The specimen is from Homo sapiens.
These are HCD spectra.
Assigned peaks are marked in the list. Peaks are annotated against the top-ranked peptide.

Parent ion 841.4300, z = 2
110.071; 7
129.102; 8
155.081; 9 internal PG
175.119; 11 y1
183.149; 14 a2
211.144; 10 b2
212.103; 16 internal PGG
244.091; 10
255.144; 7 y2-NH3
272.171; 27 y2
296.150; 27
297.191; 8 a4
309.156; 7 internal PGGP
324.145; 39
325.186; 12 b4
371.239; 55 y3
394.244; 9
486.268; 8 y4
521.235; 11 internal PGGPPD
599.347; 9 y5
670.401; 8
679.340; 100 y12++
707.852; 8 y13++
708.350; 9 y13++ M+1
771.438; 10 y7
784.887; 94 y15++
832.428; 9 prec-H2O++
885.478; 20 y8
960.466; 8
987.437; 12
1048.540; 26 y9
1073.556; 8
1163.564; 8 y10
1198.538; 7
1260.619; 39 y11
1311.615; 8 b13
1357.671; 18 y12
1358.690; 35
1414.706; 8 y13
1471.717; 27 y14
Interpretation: LPGGPPDYNTALDVPR
ID confidence: confident
Alternative assignments: none in contention
PTMs: none; Formula: C75H116N20O24; Precursor error: -1.0 ppm; Protein match: Exostosin-2 (EXT2, Q93063); Protein's organism: Homo sapiens; Precursor neutral mass: 1680.845 Da